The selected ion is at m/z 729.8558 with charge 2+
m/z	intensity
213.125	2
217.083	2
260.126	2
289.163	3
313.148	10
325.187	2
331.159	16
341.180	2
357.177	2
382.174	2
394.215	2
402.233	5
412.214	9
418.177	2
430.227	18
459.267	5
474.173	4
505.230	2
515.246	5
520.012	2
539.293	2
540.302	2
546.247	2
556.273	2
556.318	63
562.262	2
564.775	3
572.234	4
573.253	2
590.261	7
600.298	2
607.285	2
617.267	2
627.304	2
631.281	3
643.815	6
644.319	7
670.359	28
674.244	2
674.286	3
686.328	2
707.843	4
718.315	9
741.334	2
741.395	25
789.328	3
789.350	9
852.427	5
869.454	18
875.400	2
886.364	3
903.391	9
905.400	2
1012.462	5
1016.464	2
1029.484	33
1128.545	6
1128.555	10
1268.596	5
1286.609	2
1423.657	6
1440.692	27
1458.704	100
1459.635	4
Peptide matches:
1. TASAVC[Carbamidomethyl]QANPGLNR (confidence 99%)
Formula: C58H99N21O21S
Precursor mass error: -5.1 ppm
Explained intensity: 81%
Bond coverage: 10 of 13
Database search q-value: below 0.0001
Source protein: Metal dependent phosphohydrolase (Amuc_0847, B2UQE5)
Precursor neutral mass: 1457.697 Da
Order not shown by the fragments: T1-A2, G11-L12, N13-R14
Peaks accounted for: 289.163 (y2), 459.267 (y4), 556.318 (y5), 670.359 (y6), 741.395 (y7), 869.454 (y8), 1029.484 (y9), 515.246 (y9++), 1128.555 (y10), 564.775 (y10++), 600.298 (y11++), 1286.609 (y12), 643.815 (y12++), 260.126 (b3), 331.159 (b4), 430.227 (b5), 590.261 (b6), 718.315 (b7), 789.350 (b8), 903.391 (b9), 539.293 (y5-NH3), 852.427 (y8-NH3), 1012.462 (y9-NH3), 556.273 (y10-NH3++), 1268.596 (y12-H2O), 313.148 (b4-H2O), 412.214 (b5-H2O), 886.364 (b9-NH3), 402.233 (a5), 562.262 (a6), 875.400 (a9), 1458.704 (precursor), 474.173 (C[Carbamidomethyl]QAN internal), 644.319 (y12++ isotope)

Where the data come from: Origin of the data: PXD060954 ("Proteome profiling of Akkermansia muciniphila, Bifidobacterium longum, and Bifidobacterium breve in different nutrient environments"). The sample was prepared from Akkermansia muciniphila ATCC BAA-835. Conditions of this sample: strain: ATCC BAA-835; treatment: monoculture; medium: BHI base medium; material: cell pellet; time: 24 h. Proteolytic enzyme: trypsin. Instrument for these spectra: timsTOF Pro.